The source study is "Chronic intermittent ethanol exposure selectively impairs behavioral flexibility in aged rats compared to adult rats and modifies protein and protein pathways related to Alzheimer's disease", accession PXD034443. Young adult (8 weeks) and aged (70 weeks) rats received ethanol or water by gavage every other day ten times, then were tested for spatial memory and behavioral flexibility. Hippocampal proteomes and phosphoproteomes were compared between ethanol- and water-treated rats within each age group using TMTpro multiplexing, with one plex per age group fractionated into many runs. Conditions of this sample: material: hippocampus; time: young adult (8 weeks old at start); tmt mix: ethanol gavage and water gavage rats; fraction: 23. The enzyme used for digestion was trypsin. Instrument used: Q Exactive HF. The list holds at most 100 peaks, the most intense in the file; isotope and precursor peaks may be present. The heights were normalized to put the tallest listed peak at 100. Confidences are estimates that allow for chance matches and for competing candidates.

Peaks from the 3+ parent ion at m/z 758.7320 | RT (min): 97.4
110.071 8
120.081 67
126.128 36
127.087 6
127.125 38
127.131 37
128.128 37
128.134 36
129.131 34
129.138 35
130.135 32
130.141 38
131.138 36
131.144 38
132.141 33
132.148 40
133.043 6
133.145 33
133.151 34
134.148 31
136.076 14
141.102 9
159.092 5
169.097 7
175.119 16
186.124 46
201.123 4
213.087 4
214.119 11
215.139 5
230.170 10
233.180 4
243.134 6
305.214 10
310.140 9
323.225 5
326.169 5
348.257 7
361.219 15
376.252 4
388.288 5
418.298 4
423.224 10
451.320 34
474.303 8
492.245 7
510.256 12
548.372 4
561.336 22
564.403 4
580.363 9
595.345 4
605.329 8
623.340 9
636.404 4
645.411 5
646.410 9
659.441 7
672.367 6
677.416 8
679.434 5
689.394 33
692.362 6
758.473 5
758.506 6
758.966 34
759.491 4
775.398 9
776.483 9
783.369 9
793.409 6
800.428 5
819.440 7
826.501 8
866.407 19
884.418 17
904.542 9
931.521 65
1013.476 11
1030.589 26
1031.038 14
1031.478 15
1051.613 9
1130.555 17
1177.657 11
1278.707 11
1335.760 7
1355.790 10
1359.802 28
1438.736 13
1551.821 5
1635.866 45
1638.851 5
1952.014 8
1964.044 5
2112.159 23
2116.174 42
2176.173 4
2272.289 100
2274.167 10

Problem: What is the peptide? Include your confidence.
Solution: NVPPDLSIC(cam)TFVLEQSLSVR
Confidence in the match: near certain, 99%

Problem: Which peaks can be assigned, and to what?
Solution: 120.081 -> imm F; 126.128 -> reporter ion; 127.125 -> reporter ion; 127.131 -> reporter ion; 128.128 -> reporter ion; 128.134 -> reporter ion; 129.131 -> reporter ion; 129.138 -> reporter ion; 130.135 -> reporter ion; 130.141 -> reporter ion; 131.138 -> reporter ion; 131.144 -> reporter ion; 132.141 -> reporter ion; 132.148 -> reporter ion; 133.043 -> imm C(cam); 133.145 -> reporter ion; 133.151 -> reporter ion; 134.148 -> reporter ion; 175.119 -> y1; 186.124 -> a2; 214.119 -> b2; 310.140 -> internal PPD; 326.169 -> internal PDL; 361.219 -> y3; 423.224 -> internal PPDL; 474.303 -> y4; 510.256 -> internal PPDLS; 561.336 -> y5; 623.340 -> internal PPDLSI; 672.367 -> y6-NH3; 689.394 -> y6; 800.428 -> y7-H2O; 931.521 -> y8; 1030.589 -> y9; 1031.038 -> y18²⁺; 1177.657 -> y10; 1278.707 -> y11; 1438.736 -> y12; 1551.821 -> y13; 1638.851 -> y14; 2274.167 -> p